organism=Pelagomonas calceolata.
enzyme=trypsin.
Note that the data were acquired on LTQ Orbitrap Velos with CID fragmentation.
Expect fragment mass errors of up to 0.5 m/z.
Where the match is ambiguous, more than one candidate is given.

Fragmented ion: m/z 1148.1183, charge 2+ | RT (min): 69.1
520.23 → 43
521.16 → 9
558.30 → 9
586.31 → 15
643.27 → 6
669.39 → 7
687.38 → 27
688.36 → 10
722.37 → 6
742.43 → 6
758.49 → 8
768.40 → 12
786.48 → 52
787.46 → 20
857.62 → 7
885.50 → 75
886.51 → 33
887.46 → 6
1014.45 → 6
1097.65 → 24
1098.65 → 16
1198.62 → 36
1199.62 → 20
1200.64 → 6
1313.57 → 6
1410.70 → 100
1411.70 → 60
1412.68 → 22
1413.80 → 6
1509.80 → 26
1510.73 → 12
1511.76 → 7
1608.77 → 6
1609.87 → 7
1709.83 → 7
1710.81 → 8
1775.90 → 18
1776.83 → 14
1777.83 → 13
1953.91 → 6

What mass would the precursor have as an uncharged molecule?
Applying (m/z − 1.00728) × 2 yields 2294.222 Da.

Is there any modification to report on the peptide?
Yes, this peptide carries a TMT 6/10/11-plex tag on the N-terminus and a TMT 6/10/11-plex tag on K17.

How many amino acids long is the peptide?
Peptide length = 17 residues.

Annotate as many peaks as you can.
| m/z | ion |
|---|---|
| 520.23 | y3 |
| 722.37 | y5 |
| 1014.45 | y7 |
| 1198.62 | y9 |
| 1313.57 | y10 |
| 1410.70 | y11 |
| 1509.80 | y12 |
| 1608.77 | y13 |
| 1709.83 | y14 |
| 586.31 | b3 |
| 687.38 | b4 |
| 786.48 | b5 |
| 1097.65 | b8 |
| 1775.90 | b14 |
| 669.39 | b4-H2O |
| 768.40 | b5-H2O |
| 558.30 | a3 |
| 758.49 | a5 |
| 857.62 | a6 |
| 885.50 | y6 or b6 |
| 521.16 | y3 iso1 |
| 688.36 | b4 iso1 |
| 787.46 | b5 iso1 |
| 1098.65 | b8 iso1 |
| 1199.62 | y9 iso1 |
| 1411.70 | y11 iso1 |
| 1510.73 | y12 iso1 |
| 1609.87 | y13 iso1 |
| 1710.81 | y14 iso1 |
| 1776.83 | b14 iso1 |

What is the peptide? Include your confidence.
[TMT6plex]-LGWTVVPDALEYSDGSK[TMT6plex], 0.99

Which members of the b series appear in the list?
b3, b4, b5, b8 and b14.

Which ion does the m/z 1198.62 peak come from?
m/z 1198.62: y9, the last 9 residues (ALEYSDGSK), charge 1+.

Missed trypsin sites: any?
Zero.

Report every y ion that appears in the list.
y3, y5, y7, y9, y10, y11, y12, y13 and y14.